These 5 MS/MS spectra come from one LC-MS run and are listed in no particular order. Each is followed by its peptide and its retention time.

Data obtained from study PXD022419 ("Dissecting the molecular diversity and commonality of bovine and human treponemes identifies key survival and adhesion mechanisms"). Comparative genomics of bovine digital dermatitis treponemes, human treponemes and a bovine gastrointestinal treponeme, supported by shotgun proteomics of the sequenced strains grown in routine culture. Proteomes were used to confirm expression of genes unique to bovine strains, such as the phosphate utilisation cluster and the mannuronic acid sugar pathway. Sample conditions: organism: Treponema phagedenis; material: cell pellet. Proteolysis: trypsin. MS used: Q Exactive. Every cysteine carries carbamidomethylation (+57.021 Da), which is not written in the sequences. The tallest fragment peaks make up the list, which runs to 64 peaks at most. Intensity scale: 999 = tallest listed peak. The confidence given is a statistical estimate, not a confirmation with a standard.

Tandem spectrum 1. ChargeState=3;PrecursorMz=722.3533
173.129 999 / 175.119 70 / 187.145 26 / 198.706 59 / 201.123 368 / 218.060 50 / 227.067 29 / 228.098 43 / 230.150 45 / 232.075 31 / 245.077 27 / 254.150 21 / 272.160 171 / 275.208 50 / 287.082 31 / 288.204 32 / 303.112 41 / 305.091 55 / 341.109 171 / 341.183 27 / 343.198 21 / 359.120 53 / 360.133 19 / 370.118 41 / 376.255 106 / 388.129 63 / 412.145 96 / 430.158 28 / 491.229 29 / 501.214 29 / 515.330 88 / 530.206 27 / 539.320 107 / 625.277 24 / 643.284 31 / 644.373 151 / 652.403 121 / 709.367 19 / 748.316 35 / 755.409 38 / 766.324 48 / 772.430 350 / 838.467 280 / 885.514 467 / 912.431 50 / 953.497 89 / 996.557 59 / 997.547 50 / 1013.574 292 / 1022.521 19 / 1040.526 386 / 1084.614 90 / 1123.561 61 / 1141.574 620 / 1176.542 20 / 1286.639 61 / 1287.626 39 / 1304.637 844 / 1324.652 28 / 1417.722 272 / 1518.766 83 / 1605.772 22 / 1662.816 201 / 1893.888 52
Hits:
1) SIAACGSTLYTSDGELYTKK - 99%
Matched peaks: 173.129 a2 | 201.123 b2 | 218.060 int. CG | 230.150 int. TK | 232.075 int. AC | 254.150 b3-H2O | 272.160 b3 | 275.208 y2 | 287.082 int. CGS-H2O | 303.112 int. AAC | 305.091 int. CGS | 343.198 b4 | 360.133 int. AACG | 376.255 y3 | 539.320 y4 | 652.403 y5 | 709.367 y12(2+) | 838.467 y7 | 953.497 y8 | 1022.521 y9-H2O | 1040.526 y9 | 1123.561 y10-H2O | 1141.574 y10 | 1304.637 y11 | 1417.722 y12 | 1518.766 y13 | 1662.816 y15 | 1893.888 y17
Apparently also in the isolation window: EDNAQLQENLIR (2+), giving 175.119 y1 | 245.077 b2 | 288.204 y2 | 359.120 b3 | 430.158 b4 | 515.330 y4 | 644.373 y5 | 772.430 y6 | 885.514 y7 | 1013.574 y8 | 1084.614 y9
RT (min): 42.6

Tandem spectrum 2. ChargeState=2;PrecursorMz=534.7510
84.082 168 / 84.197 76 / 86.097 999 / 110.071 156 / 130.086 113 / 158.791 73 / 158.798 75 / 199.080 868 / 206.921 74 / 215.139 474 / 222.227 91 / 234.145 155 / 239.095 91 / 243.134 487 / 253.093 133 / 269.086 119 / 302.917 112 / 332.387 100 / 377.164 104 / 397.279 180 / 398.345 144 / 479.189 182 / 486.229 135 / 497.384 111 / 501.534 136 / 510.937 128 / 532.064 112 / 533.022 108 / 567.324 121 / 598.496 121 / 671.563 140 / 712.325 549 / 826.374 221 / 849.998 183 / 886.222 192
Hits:
1) LENPEHDSK - 98%
Matched peaks: 84.082 Imm-K-NH3 | 86.097 Imm-L/I | 110.071 Imm-H | 130.086 y1-NH3 | 215.139 a2 | 234.145 y2 | 243.134 b2 | 253.093 int. HD | 479.189 int. PEHD | 486.229 y4 | 712.325 y6 | 826.374 y7
RT (min): 15.1

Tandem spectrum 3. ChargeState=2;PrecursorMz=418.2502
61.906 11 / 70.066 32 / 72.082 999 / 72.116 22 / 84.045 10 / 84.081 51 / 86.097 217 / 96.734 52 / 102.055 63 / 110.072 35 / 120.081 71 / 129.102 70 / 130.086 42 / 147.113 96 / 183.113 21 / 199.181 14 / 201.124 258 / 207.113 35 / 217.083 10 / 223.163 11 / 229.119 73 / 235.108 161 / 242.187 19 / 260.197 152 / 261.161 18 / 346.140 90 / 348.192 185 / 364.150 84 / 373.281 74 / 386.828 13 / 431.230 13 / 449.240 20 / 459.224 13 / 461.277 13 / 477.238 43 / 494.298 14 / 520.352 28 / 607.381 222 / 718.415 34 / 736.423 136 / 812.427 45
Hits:
1) VESFLLK - 99%
Matched peaks: 72.082 Imm-V | 84.045 Imm-E-H2O | 84.081 Imm-K-NH3 | 86.097 Imm-L/I | 102.055 Imm-E | 120.081 Imm-F | 129.102 y1-H2O | 130.086 y1-NH3 | 147.113 y1 | 201.124 a2 | 207.113 int. SF-CO | 217.083 int. ES | 229.119 b2 | 235.108 int. SF | 242.187 y2-H2O | 260.197 y2 | 261.161 int. FL | 346.140 int. ESF-H2O | 348.192 int. SFL | 364.150 int. ESF | 373.281 y3 | 461.277 int. SFLL | 477.238 int. ESFL | 520.352 y4 | 607.381 y5 | 718.415 y6-H2O | 736.423 y6
RT (min): 45.0

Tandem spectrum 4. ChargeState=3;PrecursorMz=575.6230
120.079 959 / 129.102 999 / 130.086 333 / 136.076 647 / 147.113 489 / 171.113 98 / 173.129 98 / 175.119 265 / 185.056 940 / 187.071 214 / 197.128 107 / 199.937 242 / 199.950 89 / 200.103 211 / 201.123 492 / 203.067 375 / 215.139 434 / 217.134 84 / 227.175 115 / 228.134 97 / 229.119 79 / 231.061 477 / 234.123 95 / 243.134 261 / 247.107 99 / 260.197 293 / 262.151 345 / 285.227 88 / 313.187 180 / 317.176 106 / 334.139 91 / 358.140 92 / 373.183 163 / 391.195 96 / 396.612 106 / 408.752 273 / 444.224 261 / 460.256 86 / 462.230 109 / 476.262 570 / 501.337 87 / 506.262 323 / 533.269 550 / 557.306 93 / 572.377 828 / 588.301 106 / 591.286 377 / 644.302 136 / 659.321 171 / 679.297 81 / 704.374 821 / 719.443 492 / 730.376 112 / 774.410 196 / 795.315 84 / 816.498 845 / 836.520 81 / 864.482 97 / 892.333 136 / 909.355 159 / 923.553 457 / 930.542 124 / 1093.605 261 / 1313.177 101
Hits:
1) DDDGTKYNPFAQLLK - 99%
Matched peaks: 120.079 Imm-F | 129.102 y1-H2O | 130.086 y1-NH3 | 136.076 Imm-Y | 147.113 y1 | 203.067 a2 | 231.061 b2 | 260.197 y2 | 313.187 int. AQL | 408.752 y7(2+) | 444.224 int. PFAQ | 460.256 int. FAQL | 501.337 y4 | 557.306 int. PFAQL | 572.377 y5 | 719.443 y6 | 795.315 b7 | 816.498 y7 | 892.333 b8-NH3 | 909.355 b8 | 930.542 y8 | 1093.605 y9
RT (min): 65.4

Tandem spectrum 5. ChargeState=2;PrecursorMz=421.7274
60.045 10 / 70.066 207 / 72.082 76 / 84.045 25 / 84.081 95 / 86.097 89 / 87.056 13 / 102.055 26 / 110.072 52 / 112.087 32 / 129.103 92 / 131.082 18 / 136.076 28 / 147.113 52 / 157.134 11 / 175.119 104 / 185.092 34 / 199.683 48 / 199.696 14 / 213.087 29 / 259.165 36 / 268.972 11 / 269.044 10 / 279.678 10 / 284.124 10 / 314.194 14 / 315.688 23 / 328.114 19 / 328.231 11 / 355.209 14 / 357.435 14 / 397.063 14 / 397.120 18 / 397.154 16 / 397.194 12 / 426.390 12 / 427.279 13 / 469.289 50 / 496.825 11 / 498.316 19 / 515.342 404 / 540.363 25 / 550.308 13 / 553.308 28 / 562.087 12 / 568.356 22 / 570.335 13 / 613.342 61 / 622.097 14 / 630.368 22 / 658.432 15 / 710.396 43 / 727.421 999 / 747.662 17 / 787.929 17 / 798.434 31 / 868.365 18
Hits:
1) DPDALRR - 95%
Matched peaks: 70.066 Imm-P | 86.097 Imm-L/I | 112.087 Imm-R-NH3 | 175.119 y1 | 185.092 a2 | 213.087 b2 | 284.124 int. PDA | 314.194 y2-NH3 | 315.688 y5(2+) | 328.114 b3 | 355.209 y6-H2O(2+) | 427.279 y3-NH3 | 498.316 y4-NH3 | 515.342 y4 | 553.308 int. PDALR | 613.342 y5-NH3 | 630.368 y5 | 710.396 y6-NH3 | 727.421 y6
RT (min): 18.0